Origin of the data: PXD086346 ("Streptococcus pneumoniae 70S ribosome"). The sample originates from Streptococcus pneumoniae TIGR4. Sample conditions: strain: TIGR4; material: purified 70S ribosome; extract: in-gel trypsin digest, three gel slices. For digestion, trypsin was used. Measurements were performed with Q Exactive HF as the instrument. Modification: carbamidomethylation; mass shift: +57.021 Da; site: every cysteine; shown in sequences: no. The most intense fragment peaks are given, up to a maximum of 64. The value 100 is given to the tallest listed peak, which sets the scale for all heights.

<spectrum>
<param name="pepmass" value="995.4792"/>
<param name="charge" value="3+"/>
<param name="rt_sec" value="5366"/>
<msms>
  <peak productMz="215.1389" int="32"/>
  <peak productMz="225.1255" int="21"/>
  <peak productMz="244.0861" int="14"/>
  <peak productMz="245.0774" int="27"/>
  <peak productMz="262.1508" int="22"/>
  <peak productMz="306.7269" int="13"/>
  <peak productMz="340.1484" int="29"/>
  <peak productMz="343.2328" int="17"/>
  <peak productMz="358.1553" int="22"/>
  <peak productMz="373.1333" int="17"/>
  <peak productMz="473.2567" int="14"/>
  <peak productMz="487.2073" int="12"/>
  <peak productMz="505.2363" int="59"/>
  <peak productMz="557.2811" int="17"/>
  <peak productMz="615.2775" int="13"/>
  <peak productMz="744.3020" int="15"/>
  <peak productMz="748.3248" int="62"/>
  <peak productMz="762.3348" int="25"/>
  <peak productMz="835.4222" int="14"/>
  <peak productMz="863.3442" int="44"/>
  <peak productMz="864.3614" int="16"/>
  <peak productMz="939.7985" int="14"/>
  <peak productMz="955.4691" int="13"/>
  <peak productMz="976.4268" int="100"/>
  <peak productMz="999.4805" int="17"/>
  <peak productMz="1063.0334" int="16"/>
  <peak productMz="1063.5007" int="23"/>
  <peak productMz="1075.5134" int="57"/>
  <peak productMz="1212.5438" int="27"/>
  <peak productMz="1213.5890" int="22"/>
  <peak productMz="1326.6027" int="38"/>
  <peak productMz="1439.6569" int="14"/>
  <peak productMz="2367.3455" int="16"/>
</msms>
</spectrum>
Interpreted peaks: 976.4268 = y8; 748.3248 = y6; 505.2363 = y4; 1075.5134 = y9; 863.3442 = y7; 1326.6027 = y11; 215.1389 = a2; 340.1484 = b3-H2O; 1212.5438 = y10; 245.0774 = DE internal; 762.3348 = b6; 358.1553 = b3; 262.1508 = y2; 225.1255 = b2-H2O; 373.1333 = DEQ internal; 955.4691 = b16++; 487.2073 = b4
Shortlist: {"ELDEQFVKDELAQLNHVIDQDNESR": 0.90}
PTMs: none
Precursor mass error: -0.1 ppm
Share of listed intensity explained: 70%
Cleavages seen: 11 of 24
Source protein: Elongation factor Ts (tsf, P0A3B7)
Residues: 196-220
Protein's organism: Streptococcus pneumoniae
Observed mass: 2983.416 Da